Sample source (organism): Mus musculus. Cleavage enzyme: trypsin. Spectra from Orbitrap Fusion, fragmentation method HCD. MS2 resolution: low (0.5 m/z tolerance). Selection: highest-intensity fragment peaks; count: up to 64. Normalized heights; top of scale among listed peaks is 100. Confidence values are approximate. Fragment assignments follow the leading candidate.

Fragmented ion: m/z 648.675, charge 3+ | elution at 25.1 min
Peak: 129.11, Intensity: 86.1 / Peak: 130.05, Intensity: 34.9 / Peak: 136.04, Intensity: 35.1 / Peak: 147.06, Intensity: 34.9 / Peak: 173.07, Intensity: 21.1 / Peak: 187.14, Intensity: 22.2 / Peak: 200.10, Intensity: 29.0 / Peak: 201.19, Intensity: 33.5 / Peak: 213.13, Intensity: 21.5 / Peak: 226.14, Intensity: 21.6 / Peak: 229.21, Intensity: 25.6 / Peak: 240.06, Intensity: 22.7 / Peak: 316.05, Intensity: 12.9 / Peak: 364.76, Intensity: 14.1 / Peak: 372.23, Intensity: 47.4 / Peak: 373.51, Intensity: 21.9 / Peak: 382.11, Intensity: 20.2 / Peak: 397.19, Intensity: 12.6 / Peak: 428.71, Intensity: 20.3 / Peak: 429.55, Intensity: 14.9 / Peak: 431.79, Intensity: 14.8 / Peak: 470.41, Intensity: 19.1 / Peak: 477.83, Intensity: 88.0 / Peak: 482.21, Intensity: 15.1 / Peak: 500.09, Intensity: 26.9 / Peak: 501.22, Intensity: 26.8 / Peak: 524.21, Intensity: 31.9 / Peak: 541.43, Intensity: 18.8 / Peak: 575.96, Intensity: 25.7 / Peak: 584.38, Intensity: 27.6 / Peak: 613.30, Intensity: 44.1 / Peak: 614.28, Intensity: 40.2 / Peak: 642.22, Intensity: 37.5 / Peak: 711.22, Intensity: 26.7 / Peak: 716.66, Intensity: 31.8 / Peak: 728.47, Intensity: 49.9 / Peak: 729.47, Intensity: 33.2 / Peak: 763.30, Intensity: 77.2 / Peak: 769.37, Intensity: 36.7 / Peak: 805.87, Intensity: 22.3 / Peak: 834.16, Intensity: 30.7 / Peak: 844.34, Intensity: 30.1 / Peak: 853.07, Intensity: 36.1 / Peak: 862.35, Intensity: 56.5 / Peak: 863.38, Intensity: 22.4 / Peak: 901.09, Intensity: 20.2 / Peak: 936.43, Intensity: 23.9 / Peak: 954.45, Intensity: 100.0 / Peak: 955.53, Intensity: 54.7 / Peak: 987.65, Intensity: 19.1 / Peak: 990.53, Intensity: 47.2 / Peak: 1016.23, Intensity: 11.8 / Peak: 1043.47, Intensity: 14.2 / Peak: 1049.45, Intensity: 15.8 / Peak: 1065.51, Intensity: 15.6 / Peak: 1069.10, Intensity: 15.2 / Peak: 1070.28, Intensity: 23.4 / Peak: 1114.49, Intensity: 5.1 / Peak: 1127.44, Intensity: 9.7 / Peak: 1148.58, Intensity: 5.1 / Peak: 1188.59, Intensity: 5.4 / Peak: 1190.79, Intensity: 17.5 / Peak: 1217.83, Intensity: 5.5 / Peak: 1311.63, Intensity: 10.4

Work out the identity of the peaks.
129.11 [y1-H2O]; 147.06 [y1]; 240.06 [b2]; 364.76 [y7 2+]; 372.23 [y3]; 382.11 [b7 2+]; 477.83 [y9 2+]; 613.30 [y6]; 728.47 [y7]; 763.30 [b7]; 853.07 [y16 2+]; 862.35 [b8]; 863.38 [b8 13C]; 936.43 [y9-H2O]; 954.45 [y9]; 955.53 [y9 13C]; 990.53 [b9]; 1065.51 [y10-NH3]; 1188.59 [a11]

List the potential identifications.
1. [Gln->pyro-Glu]-QKPPEAEVQPEDGALPKK | very high, 99%

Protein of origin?
A-kinase anchor protein 5 (Akap5, D3YVF0), residues 96 to 113.

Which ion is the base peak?
You are looking at y9 at m/z 954.45, which corresponds to the last 9 residues (PEDGALPKK), charge 1+.